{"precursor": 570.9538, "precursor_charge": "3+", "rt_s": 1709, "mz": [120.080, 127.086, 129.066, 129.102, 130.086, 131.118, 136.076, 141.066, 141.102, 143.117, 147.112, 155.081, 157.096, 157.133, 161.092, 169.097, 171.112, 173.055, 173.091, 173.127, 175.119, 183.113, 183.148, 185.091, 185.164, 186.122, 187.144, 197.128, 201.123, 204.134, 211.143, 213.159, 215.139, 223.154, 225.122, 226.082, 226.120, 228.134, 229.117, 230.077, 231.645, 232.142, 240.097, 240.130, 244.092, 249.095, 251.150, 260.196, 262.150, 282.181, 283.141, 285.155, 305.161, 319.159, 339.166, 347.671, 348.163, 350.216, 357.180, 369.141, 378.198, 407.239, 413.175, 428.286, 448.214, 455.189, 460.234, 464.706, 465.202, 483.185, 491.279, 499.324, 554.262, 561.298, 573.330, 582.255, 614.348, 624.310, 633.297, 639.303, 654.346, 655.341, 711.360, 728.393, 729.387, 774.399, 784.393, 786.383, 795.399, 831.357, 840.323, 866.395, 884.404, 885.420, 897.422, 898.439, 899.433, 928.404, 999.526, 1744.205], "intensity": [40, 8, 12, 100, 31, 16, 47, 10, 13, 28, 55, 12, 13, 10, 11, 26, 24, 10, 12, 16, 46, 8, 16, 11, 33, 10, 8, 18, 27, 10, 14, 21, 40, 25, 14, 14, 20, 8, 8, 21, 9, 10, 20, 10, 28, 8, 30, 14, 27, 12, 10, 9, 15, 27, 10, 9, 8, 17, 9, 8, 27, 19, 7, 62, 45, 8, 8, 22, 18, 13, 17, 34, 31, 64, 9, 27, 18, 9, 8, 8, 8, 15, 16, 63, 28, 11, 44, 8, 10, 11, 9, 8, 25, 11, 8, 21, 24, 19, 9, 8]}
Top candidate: HIVGM(+15.99)TGDGVNDAPALK, probability 99%
Mods: oxidation on M5
Calculated monoisotopic mass: 1709.8407 Da
Error: -0.6 ppm
Bond coverage: 9 of 16
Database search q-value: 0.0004
Observed mass: 1709.840 Da
Order not shown by the fragments: H1-I2, M5-V10, P14-A15
Identified fragments: y1 (147.112), y2 (260.196), y4 (428.286), y5 (499.324), y6 (614.348), y7 (728.393), b2 (251.150), b3 (350.216), b4 (407.239), y1-18 (129.102), y1-17 (130.086), y7-17 (711.360), b6-18(2+) (319.159), b7-18(2+) (347.671), a2 (223.154), internal GDG (230.077), internal PAL (282.181)

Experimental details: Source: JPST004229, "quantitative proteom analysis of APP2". The sample originates from Arabidopsis thaliana. The study examines how Rubisco large subunit (RbcL) in Arabidopsis is processed at its N-terminus by chloroplast aminopeptidases (MetAP1C, AMPP2) and the acetyltransferase GNAT7. It asks how disrupting this pathway affects Rubisco assembly, stimulation and stability. This dataset is a quantitative proteome analysis related to AMPP2. Protease: trypsin. MS/MS on Orbitrap Exploris 480, fragmentation by HCD.